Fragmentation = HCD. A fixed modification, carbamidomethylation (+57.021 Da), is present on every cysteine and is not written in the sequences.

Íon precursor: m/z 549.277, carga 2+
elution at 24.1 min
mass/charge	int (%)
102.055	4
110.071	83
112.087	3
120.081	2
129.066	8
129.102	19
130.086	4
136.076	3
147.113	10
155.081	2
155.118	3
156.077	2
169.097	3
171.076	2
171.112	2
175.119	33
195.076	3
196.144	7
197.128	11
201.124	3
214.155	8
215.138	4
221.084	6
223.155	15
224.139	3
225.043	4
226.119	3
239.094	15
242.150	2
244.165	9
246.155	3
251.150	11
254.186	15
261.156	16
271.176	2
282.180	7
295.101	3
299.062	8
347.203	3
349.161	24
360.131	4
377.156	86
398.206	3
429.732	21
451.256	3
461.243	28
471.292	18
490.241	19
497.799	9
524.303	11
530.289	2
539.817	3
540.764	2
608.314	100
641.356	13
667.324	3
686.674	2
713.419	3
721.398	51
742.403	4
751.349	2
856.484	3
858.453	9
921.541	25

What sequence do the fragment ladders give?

Converting the precursor at m/z 549.277 (2+) to neutral mass gives 1096.539 Da.

y series, C-terminal end first, starting from the mass of water plus a proton (19.018):
y1 175.119: +156.101 = R
y2 246.155: +71.036 = A
y3 347.203: +101.048 = T
y4 461.243: +114.040 = N
y5 608.314: +147.071 = F
y6 721.398: +113.084 = L/I
y7 858.453: +137.055 = H
Subtract the last y ion from the whole peptide (MH+): 239.09 = a gap of unknown composition

The b ions, taken from the N-terminus, build up from a proton (1.007):
b? 377.156: +376.149 = a gap of unknown composition
b? 490.241: +113.085 = L/I
b? 751.349: +261.108 = a gap (could be F + N, in either order)
From the final b ion to the full peptide (MH+, water subtracted): 328.19 = a gap of unknown composition

That gives [gap 239.09]HLFNTAR; these steps do not settle the rest. Each L may be isoleucine.

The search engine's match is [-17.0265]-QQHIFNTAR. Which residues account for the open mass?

The gap of 239.09 is [-17.0265]-QQ, calculated 239.091.
Peptide mass: 1096.541 Da (calculated).

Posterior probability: 0.99
Interpreted peaks:
110.07  Imm-H
112.09  Imm-R-NH3
120.08  Imm-F
175.12  y1
223.16  internal HI-CO
246.16  y2
251.15  internal HI
347.20  y3
349.16  a3
360.13  b3-NH3
377.16  b3
429.73  y7++
461.24  y4
490.24  b4
540.76  p-NH3++
608.31  y5
721.40  y6
751.35  b6
858.45  y7